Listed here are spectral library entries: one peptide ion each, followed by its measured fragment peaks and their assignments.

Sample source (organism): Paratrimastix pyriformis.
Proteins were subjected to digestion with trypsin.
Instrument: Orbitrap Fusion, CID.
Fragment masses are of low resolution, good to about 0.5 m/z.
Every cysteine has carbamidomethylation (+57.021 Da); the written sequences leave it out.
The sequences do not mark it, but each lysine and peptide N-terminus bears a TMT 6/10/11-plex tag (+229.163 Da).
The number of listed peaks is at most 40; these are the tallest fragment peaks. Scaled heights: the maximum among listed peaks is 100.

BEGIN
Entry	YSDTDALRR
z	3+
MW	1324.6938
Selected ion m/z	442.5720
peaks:
812.4 / 4 <b5 iso1>
811.3 / 21 <b5>
613.3 / 2
596.4 / 7 <b3 iso1>
595.3 / 49 <b3>
586.1 / 14
585.3 / 18
584.1 / 23
576.4 / 21 <b8^2>
567.4 / 3
549.0 / 2
527.5 / 12
513.6 / 2
498.3 / 5
496.7 / 3
477.8 / 4
467.7 / 5
436.7 / 12 <prec-H2O^3>
433.5 / 4
430.7 / 2
428.3 / 5
427.3 / 8 <y3-NH3>
421.7 / 33
416.4 / 8
415.6 / 5
410.6 / 16
391.9 / 3
379.9 / 6
366.4 / 100 <y6^2>
365.8 / 4
359.3 / 3
344.5 / 5
315.8 / 3 <y5^2>
314.2 / 3 <y2-NH3>
258.8 / 10
258.2 / 57 <y4^2>
255.2 / 2
249.8 / 2
230.2 / 2
175.2 / 10 <y1>
END
Estimated confidence: 99%

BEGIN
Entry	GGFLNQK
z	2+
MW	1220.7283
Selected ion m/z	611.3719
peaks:
1068.9 / 5
1067.7 / 36
1066.6 / 100
1064.6 / 10
1063.7 / 8
1049.7 / 10
992.6 / 16
976.5 / 5
935.5 / 8 <y6>
878.6 / 5 <y5>
864.5 / 13
847.5 / 6 <b6 iso1>
846.4 / 10 <b6>
731.4 / 17 <y4>
718.3 / 16 <b5>
643.3 / 5
618.4 / 13 <y3>
604.3 / 18 <b4>
602.6 / 69 <prec-H2O^2>
595.4 / 6
594.1 / 8
593.1 / 6
590.2 / 10
588.9 / 19
584.4 / 6
581.4 / 7
579.3 / 22
578.6 / 6
576.5 / 6
547.4 / 5
545.7 / 7
544.2 / 5
514.4 / 5
504.2 / 14 <y2>
491.3 / 23 <b3>
463.3 / 10 <a3>
402.2 / 5
376.3 / 21 <y1>
344.2 / 7 <b2>
230.2 / 20
END
Estimated confidence: 99%

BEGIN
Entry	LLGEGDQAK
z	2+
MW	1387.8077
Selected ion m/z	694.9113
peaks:
1234.8 / 17
1233.6 / 9
1231.9 / 46
1230.8 / 44
1213.7 / 6
1159.7 / 15
1046.6 / 54 <y8>
1013.6 / 15 <b8>
942.6 / 17 <b7>
933.5 / 62 <y7>
876.4 / 8 <y6>
821.8 / 5
814.5 / 100 <b6>
747.4 / 41 <y5>
685.9 / 52 <prec-H2O^2>
683.0 / 6
674.5 / 5
673.8 / 53
672.3 / 8 <y4-H2O>
662.7 / 6
646.9 / 6
645.8 / 51
642.3 / 41 <b4>
636.8 / 7
623.8 / 13
616.2 / 5
614.5 / 7 <a4>
576.3 / 9 <y3 iso1>
575.3 / 91 <y3>
558.4 / 19 <y3-NH3>
557.3 / 11 <y3-H2O>
513.4 / 11 <b3>
470.2 / 7
456.3 / 40 <b2>
447.3 / 13 <y2>
428.4 / 6 <a2>
376.4 / 26 <y1>
343.3 / 43 <b1>
315.3 / 16 <a1>
230.2 / 24
END
Estimated confidence: 99%